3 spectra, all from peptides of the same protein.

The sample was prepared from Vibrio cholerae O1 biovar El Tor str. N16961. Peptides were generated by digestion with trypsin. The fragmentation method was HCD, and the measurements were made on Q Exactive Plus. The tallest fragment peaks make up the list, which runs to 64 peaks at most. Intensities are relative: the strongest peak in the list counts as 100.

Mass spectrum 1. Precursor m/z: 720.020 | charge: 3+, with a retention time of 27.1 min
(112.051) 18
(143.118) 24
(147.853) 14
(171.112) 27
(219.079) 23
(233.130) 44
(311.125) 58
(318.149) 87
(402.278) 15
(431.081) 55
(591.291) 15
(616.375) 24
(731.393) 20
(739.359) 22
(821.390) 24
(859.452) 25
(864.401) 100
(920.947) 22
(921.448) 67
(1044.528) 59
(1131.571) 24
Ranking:
1. VAM[Oxidation]ISYSTGTSGQGADVDKVR | 99%
Interpreted peaks:
* 402.28 = y3+
* 616.38 = y5+
* 731.39 = y6+
* 859.45 = y8+
* 1044.53 = y10+
* 1131.57 = y11+
* 739.36 = y15++
* 864.40 = y17++
* 920.95 = y18++
* 171.11 = b2+
* 318.15 = b3+
* 143.12 = a2+
* 219.08 = internal-AM[Oxidation]

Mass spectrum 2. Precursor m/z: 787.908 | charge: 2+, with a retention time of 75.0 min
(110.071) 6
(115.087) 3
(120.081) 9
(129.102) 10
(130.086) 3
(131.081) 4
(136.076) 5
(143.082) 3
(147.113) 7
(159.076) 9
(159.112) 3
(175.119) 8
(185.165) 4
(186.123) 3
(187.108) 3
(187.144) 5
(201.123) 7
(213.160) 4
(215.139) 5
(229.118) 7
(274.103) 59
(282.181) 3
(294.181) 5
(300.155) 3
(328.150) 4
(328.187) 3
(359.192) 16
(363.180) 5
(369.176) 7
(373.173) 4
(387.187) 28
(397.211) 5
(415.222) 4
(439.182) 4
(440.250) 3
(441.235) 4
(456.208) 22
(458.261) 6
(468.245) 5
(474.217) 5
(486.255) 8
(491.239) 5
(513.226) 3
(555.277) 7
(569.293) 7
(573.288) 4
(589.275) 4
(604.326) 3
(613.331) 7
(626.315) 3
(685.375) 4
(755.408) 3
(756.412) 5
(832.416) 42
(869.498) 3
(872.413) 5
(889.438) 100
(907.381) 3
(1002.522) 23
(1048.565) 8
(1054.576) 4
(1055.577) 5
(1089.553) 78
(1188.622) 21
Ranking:
1. SADLVSIGPMLQGMR | 99%
Interpreted peaks:
* 175.12 = y1+
* 363.18 = y3+
* 491.24 = y4+
* 604.33 = y5+
* 832.42 = y7+
* 889.44 = y8+
* 1002.52 = y9+
* 1089.55 = y10+
* 1188.62 = y11+
* 159.08 = b2+
* 274.10 = b3+
* 387.19 = b4+
* 486.26 = b5+
* 573.29 = b6+
* 474.22 = y4-NH3+
* 872.41 = y8-NH3+
* 369.18 = b4-H2O+
* 468.25 = b5-H2O+
* 555.28 = b6-H2O+
* 131.08 = a2+
* 359.19 = a4+
* 458.26 = a5+
* 159.11 = internal-VS-CO
* 185.17 = internal-LV-CO
* 187.11 = internal-VS
* 201.12 = internal-SI
* 213.16 = internal-LV
* 229.12 = internal-DL
* 300.16 = internal-ADL
* 328.19 = internal-DLV
* 415.22 = internal-DLVS

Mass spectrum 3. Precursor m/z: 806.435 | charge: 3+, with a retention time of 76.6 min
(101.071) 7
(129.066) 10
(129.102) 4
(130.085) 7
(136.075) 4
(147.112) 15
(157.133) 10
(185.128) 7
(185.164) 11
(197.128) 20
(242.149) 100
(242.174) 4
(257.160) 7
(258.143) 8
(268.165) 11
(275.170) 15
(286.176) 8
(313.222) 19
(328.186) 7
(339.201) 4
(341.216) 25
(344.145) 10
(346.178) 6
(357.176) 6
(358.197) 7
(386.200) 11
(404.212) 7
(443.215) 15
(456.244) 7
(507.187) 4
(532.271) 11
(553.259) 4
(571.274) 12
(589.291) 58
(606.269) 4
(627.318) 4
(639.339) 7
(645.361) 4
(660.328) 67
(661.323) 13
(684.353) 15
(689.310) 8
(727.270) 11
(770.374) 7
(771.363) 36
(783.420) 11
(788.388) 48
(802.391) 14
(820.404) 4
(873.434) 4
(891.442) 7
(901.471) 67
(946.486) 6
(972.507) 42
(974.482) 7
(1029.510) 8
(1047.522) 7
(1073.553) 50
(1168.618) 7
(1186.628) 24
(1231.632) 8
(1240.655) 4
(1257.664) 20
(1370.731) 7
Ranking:
1. GALVDDIVYTIALTAIQAGQEQK | 99%
Interpreted peaks:
* 147.11 = y1+
* 275.17 = y2+
* 404.21 = y3+
* 532.27 = y4+
* 589.29 = y5+
* 660.33 = y6+
* 788.39 = y7+
* 901.47 = y8+
* 972.51 = y9+
* 1073.55 = y10+
* 1186.63 = y11+
* 1257.66 = y12+
* 129.07 = b2+
* 242.15 = b3+
* 341.22 = b4+
* 456.24 = b5+
* 571.27 = b6+
* 684.35 = b7+
* 783.42 = b8+
* 946.49 = b9+
* 1047.52 = b10+
* 129.10 = y1-H2O+
* 130.09 = y1-NH3+
* 257.16 = y2-H2O+
* 258.14 = y2-NH3+
* 386.20 = y3-H2O+
* 770.37 = y7-H2O+
* 771.36 = y7-NH3+
* 1168.62 = y11-H2O+
* 1240.66 = y12-NH3+
* 553.26 = b6-H2O+
* 101.07 = a2+
* 313.22 = a4+
* 157.13 = internal-AL-CO
* 185.13 = internal-AL
* 268.17 = internal-TIA-H2O
* 286.18 = internal-TIA
* 328.19 = internal-LVD
* 344.15 = internal-DDI
* 136.08 = immonium Y

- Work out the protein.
  Phosphate acetyltransferase (pta, Q9KT08).

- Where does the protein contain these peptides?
  VAMISYSTGTSGQGADVDKVR (585-605), SADLVSIGPMLQGMR (669-683), GALVDDIVYTIALTAIQAGQEQK (692-714).

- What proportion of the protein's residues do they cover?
  Coverage = 59/714 residues = 8%.